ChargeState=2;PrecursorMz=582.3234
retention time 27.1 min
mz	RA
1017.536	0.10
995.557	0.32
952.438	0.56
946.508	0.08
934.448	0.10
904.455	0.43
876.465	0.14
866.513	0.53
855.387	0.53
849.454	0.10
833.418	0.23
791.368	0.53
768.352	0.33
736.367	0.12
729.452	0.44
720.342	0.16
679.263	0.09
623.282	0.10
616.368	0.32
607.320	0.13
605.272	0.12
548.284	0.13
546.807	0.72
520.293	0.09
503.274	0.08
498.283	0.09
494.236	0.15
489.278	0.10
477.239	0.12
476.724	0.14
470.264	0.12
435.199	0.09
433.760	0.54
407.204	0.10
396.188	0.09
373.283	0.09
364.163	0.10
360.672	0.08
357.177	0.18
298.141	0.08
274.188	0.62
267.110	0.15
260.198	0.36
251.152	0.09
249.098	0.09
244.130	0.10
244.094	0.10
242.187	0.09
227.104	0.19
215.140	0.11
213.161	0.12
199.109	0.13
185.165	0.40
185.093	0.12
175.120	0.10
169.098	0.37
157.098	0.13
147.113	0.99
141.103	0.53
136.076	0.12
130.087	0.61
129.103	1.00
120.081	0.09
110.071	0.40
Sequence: APEHLNELLK, confident
PTMs: none
Formula: C52H86N14O16
Calculated monoisotopic mass: 1162.6346 Da
Measured neutral mass: 1162.632 Da
Cleavage: one end was not made by the enzyme
Ion assignments:
147.113	y1
260.198	y2
373.283	y3
616.368	y5
729.452	y6
866.513	y7
433.760	y7++
995.557	y8
498.283	y8++
546.807	y9++
169.098	b2
298.141	b3
435.199	b4
548.284	b5
791.368	b7
396.188	b7++
904.455	b8
1017.536	b9
129.103	y1-H2O
130.087	y1-NH3
242.187	y2-H2O
489.278	y8-H2O++
141.103	a2
407.204	a4
520.293	a5
876.465	a8
199.109	int(PE-CO)
227.104	int(PE)
244.094	int(NE)
249.098	int(EH-H2O)
251.152	int(HL)
267.110	int(EH)
357.177	int(LNE)
364.163	int(PEH)
470.264	int(LNEL)
494.236	int(EHLN)
110.071	H immonium

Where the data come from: The enzyme used for digestion was trypsin. MS2 fragmentation method: HCD.